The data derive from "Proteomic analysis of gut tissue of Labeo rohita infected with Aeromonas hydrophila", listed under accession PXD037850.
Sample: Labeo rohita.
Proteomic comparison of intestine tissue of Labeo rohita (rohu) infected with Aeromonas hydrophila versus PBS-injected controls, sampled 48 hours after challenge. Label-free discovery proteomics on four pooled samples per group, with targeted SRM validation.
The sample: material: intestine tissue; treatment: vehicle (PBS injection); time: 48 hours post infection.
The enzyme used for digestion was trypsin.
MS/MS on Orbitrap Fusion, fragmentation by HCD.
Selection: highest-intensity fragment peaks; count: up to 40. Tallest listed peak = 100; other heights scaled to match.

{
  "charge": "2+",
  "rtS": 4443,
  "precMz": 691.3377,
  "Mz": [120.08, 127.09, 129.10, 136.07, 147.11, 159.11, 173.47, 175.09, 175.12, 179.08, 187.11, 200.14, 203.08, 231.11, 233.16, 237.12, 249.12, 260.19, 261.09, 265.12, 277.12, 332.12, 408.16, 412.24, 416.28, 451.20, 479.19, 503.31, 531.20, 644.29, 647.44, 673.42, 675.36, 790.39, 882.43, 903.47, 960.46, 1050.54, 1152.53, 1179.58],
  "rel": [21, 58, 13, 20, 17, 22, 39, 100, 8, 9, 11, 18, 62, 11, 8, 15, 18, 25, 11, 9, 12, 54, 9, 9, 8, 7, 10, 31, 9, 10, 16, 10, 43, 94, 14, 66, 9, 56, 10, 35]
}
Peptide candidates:
1) AMEFLDGDSGVLK [0.99]
Modified residues: none | Monoisotopic mass: 1380.6595 Da | Explained intensity: 69% | Backbone bonds with an ion: 9 of 12 | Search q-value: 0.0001 | Source protein: Copine-1 (H4Q32_023384, A0ABQ8MAD7) | Measured neutral mass: 1380.661 Da
Marked peaks: imm F = 120.08, y1-H2O+ = 129.10, y1+ = 147.11, a2+ = 175.09, b2+ = 203.08, internal-EF-CO = 249.12, y2+ = 260.19, internal-ME = 261.09, internal-EF = 277.12, b3+ = 332.12, internal-MEF = 408.16, y4+ = 416.28, a4+ = 451.20, b4+ = 479.19, y5+ = 503.31, y7+ = 675.36, y8+ = 790.39, y9+ = 903.47, y10+ = 1050.54, y11+ = 1179.58